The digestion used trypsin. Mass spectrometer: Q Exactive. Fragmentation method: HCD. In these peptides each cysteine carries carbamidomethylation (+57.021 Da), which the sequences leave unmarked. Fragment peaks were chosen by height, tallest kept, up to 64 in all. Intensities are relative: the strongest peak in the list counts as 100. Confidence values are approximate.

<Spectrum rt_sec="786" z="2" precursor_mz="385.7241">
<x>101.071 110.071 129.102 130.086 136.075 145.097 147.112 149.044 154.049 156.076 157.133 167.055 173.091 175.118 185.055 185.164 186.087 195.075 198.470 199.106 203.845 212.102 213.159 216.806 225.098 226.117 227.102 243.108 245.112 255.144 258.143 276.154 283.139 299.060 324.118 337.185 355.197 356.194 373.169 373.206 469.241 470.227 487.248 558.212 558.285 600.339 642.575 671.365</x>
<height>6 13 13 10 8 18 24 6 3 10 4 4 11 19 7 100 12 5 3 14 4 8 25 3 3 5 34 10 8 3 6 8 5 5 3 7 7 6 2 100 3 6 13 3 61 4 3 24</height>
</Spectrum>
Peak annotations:
  147.112 y1+ +K
  276.154 y2+ +E
  373.206 y3+ +P
  487.248 y4+ +N
  558.285 y5+ +A
  671.365 y6+ +L
  213.159 b2+ +VL
  129.102 y1-H2O+
  130.086 y1-NH3+
  258.143 y2-H2O+
  355.197 y3-H2O+
  469.241 y4-H2O+
  470.227 y4-NH3+
  185.164 a2+
  186.087 internal-AN
  199.106 internal-PE-CO
  212.102 internal-NP
  227.102 internal-PE
  283.139 internal-ANP
Match: VLANPEK 99%
Molecular formula: C34H59N9O11
Precursor mass error: +0.3 ppm
Explained intensity: 72%
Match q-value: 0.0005
Observed mass: 769.434 Da
Order not fixed by the main ion series: none